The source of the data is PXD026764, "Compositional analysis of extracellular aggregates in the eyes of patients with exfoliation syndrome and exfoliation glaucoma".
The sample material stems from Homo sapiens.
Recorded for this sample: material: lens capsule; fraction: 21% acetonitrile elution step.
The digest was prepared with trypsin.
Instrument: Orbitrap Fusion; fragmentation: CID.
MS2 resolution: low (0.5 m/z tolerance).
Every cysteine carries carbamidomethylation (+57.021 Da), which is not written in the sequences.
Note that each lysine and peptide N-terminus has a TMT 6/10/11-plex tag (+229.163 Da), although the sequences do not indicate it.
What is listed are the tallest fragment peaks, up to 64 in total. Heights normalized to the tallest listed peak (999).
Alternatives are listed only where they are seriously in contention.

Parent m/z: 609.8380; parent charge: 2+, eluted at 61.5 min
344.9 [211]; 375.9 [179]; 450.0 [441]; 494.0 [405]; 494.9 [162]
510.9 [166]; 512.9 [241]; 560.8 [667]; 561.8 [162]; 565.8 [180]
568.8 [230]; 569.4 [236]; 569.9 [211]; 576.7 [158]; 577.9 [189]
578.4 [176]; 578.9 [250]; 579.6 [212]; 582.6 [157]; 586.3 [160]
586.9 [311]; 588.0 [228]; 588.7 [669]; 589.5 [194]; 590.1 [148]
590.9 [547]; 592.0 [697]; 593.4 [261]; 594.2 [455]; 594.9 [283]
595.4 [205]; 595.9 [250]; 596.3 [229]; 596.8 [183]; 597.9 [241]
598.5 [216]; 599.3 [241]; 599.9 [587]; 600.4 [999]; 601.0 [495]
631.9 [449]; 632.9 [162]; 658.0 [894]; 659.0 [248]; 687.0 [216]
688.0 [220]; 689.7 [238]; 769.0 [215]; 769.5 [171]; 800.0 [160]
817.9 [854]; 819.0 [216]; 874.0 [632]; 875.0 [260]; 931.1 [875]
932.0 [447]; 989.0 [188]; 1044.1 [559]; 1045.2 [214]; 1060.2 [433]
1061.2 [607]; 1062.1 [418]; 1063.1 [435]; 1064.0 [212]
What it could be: {"DSEAWLLR": "95%"}
Formula: C52[13C]4H88N13[15N]O16
Monoisotopic mass: 1217.6607 Da
Precursor error: +0.6 ppm
Bonds covered: 6 of 7
Precursor neutral mass: 1217.661 Da
Marked peaks:
ion	m/z
parent-H2O++	600.4
y5+	658.0
b6+	931.1
b5+	817.9
b3+	560.8
y7+	874.0
b7+	1044.1
b4+	631.9
b6+ 13C	932.0
y4+	586.9
y7+ 13C	875.0
y5+ 13C	659.0
b5+ 13C	819.0
b7+ 13C	1045.2
b1+	344.9
b3+ 13C	561.8
b4+ 13C	632.9
b5-H2O+	800.0